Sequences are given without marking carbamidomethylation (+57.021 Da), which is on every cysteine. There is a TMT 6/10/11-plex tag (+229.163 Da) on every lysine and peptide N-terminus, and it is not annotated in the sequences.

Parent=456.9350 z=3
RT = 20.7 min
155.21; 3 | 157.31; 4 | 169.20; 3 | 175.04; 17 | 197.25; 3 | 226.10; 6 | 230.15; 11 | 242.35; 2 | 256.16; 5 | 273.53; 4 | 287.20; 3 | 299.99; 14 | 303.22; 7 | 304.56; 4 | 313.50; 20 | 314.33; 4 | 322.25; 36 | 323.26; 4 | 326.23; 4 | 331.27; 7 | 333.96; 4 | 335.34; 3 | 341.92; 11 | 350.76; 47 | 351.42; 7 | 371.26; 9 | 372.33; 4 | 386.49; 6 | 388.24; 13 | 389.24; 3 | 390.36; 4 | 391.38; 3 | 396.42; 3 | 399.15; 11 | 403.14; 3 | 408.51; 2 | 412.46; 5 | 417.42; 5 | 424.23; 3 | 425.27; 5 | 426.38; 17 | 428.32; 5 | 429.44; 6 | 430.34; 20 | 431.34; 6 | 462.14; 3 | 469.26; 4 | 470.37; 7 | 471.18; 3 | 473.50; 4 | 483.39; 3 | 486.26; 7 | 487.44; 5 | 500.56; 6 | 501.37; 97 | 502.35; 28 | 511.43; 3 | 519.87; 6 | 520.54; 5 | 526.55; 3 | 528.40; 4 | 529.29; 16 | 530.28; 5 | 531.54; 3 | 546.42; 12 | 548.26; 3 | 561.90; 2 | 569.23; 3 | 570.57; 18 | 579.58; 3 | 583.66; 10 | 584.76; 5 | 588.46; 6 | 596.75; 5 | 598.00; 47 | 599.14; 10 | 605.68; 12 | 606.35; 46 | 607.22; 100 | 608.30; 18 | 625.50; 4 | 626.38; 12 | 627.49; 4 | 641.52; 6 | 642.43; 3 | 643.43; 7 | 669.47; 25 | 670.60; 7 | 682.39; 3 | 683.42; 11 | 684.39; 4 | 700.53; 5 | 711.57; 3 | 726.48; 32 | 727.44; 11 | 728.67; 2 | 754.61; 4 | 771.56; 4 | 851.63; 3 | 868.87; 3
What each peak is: 175.04 y1, 388.24 y3, 230.15 y4++, 546.42 y5, 643.43 y6, 322.25 y6++, 350.76 y7++, 771.56 y8, 430.34 b2, 501.37 b3, 669.47 b5, 726.48 b6, 598.00 b11++, 371.26 y3-NH3, 529.29 y5-NH3, 626.38 y6-NH3, 683.42 y7-NH3, 341.92 y7-H2O++, 303.22 a1, 389.24 y3 13C, 431.34 b2 13C, 502.35 b3 13C, 530.28 y5-NH3 13C, 627.49 y6-NH3 13C, 670.60 b5 13C, 684.39 y7-NH3 13C, 727.44 b6 13C
Candidate: TVAPAGPSAGRR - 99%
Monoisotopic mass: 1367.7836 Da
Mass error: -0.3 ppm
Intensity explained: 49%
Bonds covered: 9 of 11
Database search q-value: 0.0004
Taxon: Pelagomonas calceolata
Precursor neutral mass: 1367.783 Da
Order not fixed by the main ion series: T1-V2, G10-R11

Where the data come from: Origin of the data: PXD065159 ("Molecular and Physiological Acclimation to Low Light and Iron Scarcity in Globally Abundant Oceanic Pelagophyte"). Source organism: Pelagomonas calceolata. Conditions of this sample: strain: CCMP1756; material: cells; medium: Aquil synthetic seawater; mixed conditions: iron replete, deplete and resupply at high and low light, day and night, plus pooled reference; fraction: 9. The digesting enzyme was trypsin. Precursors were fragmented using CID; instrument: LTQ Orbitrap Velos. Fragment m/z values are accurate only to about 0.5.